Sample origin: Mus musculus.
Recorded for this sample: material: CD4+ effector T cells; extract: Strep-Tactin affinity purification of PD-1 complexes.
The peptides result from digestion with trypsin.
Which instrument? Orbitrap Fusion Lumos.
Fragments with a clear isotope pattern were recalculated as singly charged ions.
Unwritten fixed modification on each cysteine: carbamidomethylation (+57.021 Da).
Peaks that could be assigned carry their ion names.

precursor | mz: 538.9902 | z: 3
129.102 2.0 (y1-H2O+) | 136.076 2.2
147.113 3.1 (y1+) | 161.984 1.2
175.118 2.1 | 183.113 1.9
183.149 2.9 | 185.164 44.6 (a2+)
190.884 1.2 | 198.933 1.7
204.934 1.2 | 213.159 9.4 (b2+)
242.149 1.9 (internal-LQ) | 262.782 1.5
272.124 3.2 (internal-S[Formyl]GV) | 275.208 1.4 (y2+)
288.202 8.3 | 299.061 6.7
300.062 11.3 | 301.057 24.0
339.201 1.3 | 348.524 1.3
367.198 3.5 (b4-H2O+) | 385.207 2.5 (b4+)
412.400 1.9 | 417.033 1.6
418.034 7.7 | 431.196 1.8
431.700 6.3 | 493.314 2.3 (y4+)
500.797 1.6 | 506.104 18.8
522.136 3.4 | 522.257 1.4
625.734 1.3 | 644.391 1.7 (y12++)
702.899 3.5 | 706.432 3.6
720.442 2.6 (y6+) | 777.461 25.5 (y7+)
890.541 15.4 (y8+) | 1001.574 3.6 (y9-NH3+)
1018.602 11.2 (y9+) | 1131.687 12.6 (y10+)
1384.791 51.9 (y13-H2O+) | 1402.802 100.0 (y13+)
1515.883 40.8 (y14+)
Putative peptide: VIS[Formyl]GVLQLGNIAFKK - probable
Chemical formula: C75H127N19O20 | Monoisotopic mass: 1613.9505 Da | Mass error: -1.1 ppm | Explained intensity: 74% | Bonds covered: 12 of 14 | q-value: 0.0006 | Protein: Myosin-9 (Myh9, Q8VDD5) | Protein positions: 342-356 | Stretches of unproven order: N10-I11, A12-F13